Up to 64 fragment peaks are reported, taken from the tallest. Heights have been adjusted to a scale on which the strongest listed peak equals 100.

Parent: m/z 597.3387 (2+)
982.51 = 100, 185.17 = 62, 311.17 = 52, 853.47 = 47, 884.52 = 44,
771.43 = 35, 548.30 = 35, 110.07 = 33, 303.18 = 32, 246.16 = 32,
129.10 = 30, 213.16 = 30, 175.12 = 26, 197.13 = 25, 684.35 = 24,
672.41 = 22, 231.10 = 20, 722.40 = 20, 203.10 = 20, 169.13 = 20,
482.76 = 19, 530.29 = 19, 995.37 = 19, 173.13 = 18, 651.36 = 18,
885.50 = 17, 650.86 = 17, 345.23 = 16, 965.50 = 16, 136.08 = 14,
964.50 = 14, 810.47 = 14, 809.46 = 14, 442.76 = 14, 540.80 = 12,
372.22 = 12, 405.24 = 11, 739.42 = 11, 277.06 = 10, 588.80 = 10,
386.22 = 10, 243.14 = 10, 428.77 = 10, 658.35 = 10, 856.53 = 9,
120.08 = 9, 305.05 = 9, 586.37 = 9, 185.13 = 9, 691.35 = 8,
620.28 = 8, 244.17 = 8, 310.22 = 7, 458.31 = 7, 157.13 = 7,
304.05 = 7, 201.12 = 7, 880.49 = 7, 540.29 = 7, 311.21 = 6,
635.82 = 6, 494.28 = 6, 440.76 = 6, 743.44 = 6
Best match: LAEAHAELAIR - 90%
Chemical formula: C52H88N16O16
Intensity explained: 13%
Bond coverage: 6 of 10
Protein: histidine kinase (C3Y92_13115, A0A4P6HNA7)
Location: 129-139
Precursor neutral mass: 1192.663 Da
Stretches of unproven order: A6-I10
Explained peaks: 175.12 = y1, 672.41 = y6, 809.46 = y7, 405.24 = y7^2+, 880.49 = y8, 440.76 = y8^2+, 540.80 = y10^2+, 185.13 = b2, 157.13 = a2, 110.07 = immonium H, 810.47 = y7 isotope

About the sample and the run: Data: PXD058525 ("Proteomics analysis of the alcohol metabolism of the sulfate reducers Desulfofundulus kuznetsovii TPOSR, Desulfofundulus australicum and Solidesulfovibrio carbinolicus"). Sample conditions: material: cells; genotype: wild type; treatment: electron donor: methanol; dose: 20 mM; medium: sulfate basal medium with cobalt and vitamin B12; time: mid-exponential phase. Proteolysis: trypsin. Fragment spectra were generated by HCD and measured on Orbitrap Exploris 480.